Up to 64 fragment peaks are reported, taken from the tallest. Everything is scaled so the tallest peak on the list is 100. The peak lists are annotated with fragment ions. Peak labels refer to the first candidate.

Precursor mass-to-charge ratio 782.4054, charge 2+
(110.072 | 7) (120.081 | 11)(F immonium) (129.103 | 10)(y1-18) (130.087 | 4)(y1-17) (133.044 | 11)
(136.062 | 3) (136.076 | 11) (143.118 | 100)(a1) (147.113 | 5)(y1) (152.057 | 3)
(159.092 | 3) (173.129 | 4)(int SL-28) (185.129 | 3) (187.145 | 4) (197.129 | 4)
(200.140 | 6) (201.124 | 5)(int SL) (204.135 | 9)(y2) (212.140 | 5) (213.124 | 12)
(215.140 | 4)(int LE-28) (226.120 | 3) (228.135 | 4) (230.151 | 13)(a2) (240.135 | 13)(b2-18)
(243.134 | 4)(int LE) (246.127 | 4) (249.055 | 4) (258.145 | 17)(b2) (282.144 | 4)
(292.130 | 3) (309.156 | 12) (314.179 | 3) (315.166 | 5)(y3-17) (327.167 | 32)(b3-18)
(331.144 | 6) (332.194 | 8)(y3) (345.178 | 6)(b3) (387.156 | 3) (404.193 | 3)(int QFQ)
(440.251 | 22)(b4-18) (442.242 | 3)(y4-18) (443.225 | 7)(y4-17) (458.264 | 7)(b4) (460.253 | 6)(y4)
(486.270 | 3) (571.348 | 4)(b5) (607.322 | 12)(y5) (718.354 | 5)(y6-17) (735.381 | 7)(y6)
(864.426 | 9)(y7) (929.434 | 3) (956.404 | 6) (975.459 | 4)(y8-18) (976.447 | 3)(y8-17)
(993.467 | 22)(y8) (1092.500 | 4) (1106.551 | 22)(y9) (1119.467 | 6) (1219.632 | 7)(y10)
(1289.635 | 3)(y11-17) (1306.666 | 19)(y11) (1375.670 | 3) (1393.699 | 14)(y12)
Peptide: [Carbamidomethyl]-ISSLLEEQFQQGK
Assignment confidence: 80%
Alternatives: none

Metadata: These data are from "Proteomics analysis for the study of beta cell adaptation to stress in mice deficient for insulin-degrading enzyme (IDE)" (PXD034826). This one is from Mus musculus. Experimental condition: strain: NOD; material: pancreatic islets. Enzymatic digestion was performed using trypsin. Instrument: timsTOF. Peaks come from MaxQuant's processed lists, in which most multiply charged fragments are given as 1+.